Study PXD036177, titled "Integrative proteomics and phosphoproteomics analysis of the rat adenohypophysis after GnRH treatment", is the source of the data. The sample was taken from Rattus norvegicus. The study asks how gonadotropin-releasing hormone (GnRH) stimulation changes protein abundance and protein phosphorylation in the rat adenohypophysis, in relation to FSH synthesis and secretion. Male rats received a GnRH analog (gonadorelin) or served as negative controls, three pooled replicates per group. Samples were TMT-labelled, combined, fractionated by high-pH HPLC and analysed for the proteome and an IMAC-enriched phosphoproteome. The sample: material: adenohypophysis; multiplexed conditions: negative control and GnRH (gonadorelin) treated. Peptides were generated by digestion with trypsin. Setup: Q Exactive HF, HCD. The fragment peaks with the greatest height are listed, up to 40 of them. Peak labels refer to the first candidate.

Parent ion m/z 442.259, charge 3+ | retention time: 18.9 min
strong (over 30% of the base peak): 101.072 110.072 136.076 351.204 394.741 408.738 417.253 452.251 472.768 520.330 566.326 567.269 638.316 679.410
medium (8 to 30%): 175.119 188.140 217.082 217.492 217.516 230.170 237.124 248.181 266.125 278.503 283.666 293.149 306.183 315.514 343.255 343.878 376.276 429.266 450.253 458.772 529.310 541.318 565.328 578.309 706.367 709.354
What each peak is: 376.276 [y1]; 520.330 [y3]; 450.253 [b2]; 578.309 [b3]; 706.367 [b4]; 101.072 [imm(Q)]; 136.076 [imm(Y)]; 230.170 [whole tag]
Likeliest peptide: [+229.1629]-GYQQVGSK[+229.1629] [0.90]
Modifications: a TMT 6/10/11-plex tag on the N-terminus and a TMT 6/10/11-plex tag on K8 | Molecular formula: C53[13C]8H99N13[15N]2O17 | Monoisotopic mass: 1323.7552 Da | Share of listed intensity explained: 17% | Cleavages seen: 5 of 7 | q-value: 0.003 | From protein: Protein disulfide isomerase Creld1 (Creld1, Q4V7F2) | Position in protein: 295-302 | Taxon: Rattus norvegicus